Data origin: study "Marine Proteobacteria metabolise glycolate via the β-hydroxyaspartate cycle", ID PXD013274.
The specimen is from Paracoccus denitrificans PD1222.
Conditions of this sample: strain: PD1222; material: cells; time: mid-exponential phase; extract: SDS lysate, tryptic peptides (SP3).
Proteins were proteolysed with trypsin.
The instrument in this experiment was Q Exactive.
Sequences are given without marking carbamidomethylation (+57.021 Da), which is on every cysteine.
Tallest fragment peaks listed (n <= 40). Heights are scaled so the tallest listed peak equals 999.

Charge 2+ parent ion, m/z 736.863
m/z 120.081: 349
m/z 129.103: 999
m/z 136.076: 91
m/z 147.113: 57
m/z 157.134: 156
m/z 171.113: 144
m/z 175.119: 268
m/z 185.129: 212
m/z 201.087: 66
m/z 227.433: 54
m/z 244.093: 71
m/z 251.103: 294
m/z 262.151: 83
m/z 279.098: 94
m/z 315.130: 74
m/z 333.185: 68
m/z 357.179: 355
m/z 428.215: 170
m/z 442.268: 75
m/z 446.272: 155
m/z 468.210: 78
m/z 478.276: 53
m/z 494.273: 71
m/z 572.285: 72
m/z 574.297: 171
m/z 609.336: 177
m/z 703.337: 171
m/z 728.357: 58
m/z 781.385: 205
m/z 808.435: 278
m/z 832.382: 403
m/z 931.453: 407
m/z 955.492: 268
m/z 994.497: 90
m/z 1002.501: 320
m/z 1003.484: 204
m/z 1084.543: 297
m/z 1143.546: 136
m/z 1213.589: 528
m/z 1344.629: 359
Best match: KMEEFAQYLASR (99%)
Modifications: none; Molecular formula: C65H101N17O20S; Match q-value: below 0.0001; Protein match: 2-keto-myo-inositol dehydratase (Pden_1674, A1B2M7); Protein positions: 135-146; Protein's organism: Paracoccus denitrificans; Neutral mass: 1471.711 Da; Order not fixed by the main ion series: A6-Q7
Identified fragments:
immonium F	120.081
immonium Y	136.076
y1+	175.119
y2+	262.151
y3+	333.185
y4+	446.272
y5+	609.336
parent-NH3++	728.357
y7+	808.435
y8+	955.492
y9+	1084.543
y10+	1213.589
y11+	1344.629
Apparently also in the isolation window: LGADLAVEEGAEAAR [z=2] - b2+ 171.113, b4+ 357.179, y6+ 574.297, y7+ 703.337, y8+ 832.382, y9+ 931.453